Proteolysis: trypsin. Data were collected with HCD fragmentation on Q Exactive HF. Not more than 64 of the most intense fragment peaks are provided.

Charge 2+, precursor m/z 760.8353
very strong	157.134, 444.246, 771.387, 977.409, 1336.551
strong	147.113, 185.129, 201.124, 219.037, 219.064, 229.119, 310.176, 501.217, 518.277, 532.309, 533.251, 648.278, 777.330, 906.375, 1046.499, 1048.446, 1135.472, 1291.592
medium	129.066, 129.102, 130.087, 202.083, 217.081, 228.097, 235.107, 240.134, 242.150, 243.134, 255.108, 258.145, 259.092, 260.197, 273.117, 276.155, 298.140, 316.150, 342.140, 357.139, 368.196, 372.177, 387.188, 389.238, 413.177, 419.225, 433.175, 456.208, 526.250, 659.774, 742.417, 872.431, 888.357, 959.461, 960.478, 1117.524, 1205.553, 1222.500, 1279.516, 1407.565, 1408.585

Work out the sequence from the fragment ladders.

The precursor sits at m/z 760.8353 with charge 2+, so the neutral mass is 1519.656 Da.

y series, read from the C-terminus, starting from water plus a proton (19.018):
y1 147.113: +128.095 = K
y2 276.155: +129.042 = E
y ion 533.251: +257.096 = a gap consistent with C(+57.02) + P, or E + Q
y ion 648.278: +115.027 = D
y ion 777.330: +129.052 = E
y ion 906.375: +129.045 = E
y ion 977.409: +71.034 = A
y ion 1048.446: +71.037 = A
y ion 1135.472: +87.026 = S
y ion 1222.500: +87.028 = S
y ion 1279.516: +57.016 = G
y ion 1336.551: +57.035 = G
Interval from the last y ion to the full peptide (MH+): 184.11 = a gap consistent with A + L/I

Reading the b ions from the N-terminus, with a proton (1.007) as the start:
b2 185.129: +184.122 = a gap consistent with A + L/I
b3 242.150: +57.021 = G

That gives [184.122]GGSSAAEED[257.096]EK; these steps do not settle the rest.

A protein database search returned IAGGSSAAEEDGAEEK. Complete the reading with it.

184.122: IA, 184.121 by calculation
257.096: GAE, 257.101 by calculation
Peptide mass: 1519.664 Da (calculated).

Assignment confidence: fairly high
Fragment ions: internal-AG (129.07); y1-H2O+ (129.10); y1-NH3+ (130.09); y1+ (147.11); a2+ (157.13); b2+ (185.13); internal-GGS (202.08); b3+ (242.15); y2-H2O+ (258.15); internal-EE (259.09); internal-AGGS (273.12); y2+ (276.16); b5-H2O+ (368.20); y3-H2O+ (387.19); y5+ (533.25); y6+ (648.28); y14-H2O++ (659.77); y7+ (777.33); y8-H2O+ (888.36); y8+ (906.38); y9+ (977.41); y10+ (1048.45); y11+ (1135.47); y12+ (1222.50); y13+ (1279.52); y14+ (1336.55); y15+ (1407.57)
Further peaks fit a co-eluting peptide: VESSASSTPTEPAEK, 2+, precursor 760.36. Ions: b2+ (229.12); b3+ (316.15); y4+ (444.25); y7+ (771.39); y8+ (872.43); y9+ (959.46); y10+ (1046.50); y13+ (1291.59)